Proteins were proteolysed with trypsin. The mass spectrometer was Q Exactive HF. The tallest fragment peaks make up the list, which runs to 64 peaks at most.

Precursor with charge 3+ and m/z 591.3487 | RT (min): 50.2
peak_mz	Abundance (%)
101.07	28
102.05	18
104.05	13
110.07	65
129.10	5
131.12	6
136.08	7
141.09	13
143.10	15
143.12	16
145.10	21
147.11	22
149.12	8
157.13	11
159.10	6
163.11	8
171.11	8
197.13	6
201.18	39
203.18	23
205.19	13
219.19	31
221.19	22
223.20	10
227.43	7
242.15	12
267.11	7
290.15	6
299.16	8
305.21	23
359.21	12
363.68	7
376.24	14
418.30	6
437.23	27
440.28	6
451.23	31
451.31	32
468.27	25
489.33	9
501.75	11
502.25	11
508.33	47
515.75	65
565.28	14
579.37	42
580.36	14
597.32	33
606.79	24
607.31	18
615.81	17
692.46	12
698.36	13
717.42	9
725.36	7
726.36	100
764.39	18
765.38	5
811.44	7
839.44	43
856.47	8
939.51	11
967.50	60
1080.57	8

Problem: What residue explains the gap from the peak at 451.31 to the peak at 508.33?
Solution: Delta = 57.02; match: glycine (G) (residue mass 57.02).

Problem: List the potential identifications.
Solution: [iTRAQ8plex]-YEELQILAGK[iTRAQ8plex] - secure

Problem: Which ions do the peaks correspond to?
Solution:
101.07: Q immonium
102.05: E immonium
136.08: Y immonium
242.15: internal-LAG
440.28: a1
451.31: y1
468.27: b1
508.33: y2
579.37: y3
597.32: b2
692.46: y4
698.36: a3
726.36: b3
811.44: a4
839.44: b4
967.50: b5
1080.57: b6

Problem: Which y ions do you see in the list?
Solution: y1, y2, y3 and y4.

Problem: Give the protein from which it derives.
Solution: Keratin, type II cytoskeletal 8 (KRT8, A0A452F6A0), residues 293 to 302 (not unique: other genes encoding it, 1).

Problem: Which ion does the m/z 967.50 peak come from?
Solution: The peak at m/z 967.50 is the ion b5, which here means the first 5 residues (YEELQ), charge 1+.